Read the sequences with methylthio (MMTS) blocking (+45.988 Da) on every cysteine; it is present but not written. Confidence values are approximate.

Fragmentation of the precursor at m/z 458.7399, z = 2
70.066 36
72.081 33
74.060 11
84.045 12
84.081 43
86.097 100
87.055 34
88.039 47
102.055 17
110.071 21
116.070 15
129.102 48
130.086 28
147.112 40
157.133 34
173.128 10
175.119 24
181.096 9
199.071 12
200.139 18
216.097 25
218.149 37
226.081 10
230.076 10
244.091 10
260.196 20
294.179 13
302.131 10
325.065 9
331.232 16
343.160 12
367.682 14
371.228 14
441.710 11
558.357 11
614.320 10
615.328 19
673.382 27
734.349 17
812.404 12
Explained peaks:
y1 +K: 147.112
y2 +A: 218.149
y3 +L: 331.232
y5 +NL: 558.357
y6 +D: 673.382
b2 +NE: 244.091
y1-H2O: 129.102
y1-NH3: 130.086
y2-H2O: 200.139
b2-H2O: 226.081
a1: 87.055
a2: 216.097
internal DNL: 343.160
imm. E-H2O: 84.045
imm. K-NH3: 84.081
imm. L/I: 86.097
imm. D: 88.039
imm. E: 102.055
Proposed peptide: NEDNLLAK (confidence 0.99)
Mods: none
Formula: C38H65N11O15
Monoisotopic mass: 915.4662 Da
Backbone bonds with an ion: 5 of 7
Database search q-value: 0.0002
Protein match: RNA polymerase-associated protein CTR9 (CTR9, P89105)
Protein positions: 368-375
Organism: Saccharomyces cerevisiae
Residues the ladder does not order: N1-E2, N4-L5

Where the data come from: Derived from Saccharomyces cerevisiae. Sample conditions: material: whole cell lysate, affinity pulldown eluate; medium: YPD; time: mid-exponential phase. The proteins underwent trypsin digestion. Instrument | Q Exactive.